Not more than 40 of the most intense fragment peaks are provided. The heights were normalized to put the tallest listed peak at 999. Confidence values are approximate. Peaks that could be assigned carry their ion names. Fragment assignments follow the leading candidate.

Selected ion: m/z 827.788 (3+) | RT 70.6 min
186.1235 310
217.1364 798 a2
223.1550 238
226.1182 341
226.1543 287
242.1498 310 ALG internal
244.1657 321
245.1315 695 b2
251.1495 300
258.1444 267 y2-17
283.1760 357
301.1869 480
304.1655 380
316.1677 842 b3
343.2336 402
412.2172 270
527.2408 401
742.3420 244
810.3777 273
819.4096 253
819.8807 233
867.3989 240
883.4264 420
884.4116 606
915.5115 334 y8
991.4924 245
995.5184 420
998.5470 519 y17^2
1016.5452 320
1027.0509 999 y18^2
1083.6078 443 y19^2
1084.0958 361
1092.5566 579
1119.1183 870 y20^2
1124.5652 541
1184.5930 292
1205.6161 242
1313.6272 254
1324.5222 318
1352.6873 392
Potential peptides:
#1 LMALGPIRLEQDQTTAQLQVQK, 60%

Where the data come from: Sample source (organism): Mus musculus. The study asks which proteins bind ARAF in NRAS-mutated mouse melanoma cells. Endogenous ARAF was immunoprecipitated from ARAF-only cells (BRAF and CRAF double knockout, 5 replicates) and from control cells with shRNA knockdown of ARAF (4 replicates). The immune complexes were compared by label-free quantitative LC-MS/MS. Conditions of this sample: strain: NRAS-mutated mouse melanoma cells; material: cultured melanoma cells; medium: HAM F-12 with 10% fetal bovine serum; extract: anti-ARAF immunoprecipitation, on-bead tryptic digest. The proteins underwent trypsin digestion. Instrument and fragmentation method: Q Exactive HF-X, HCD.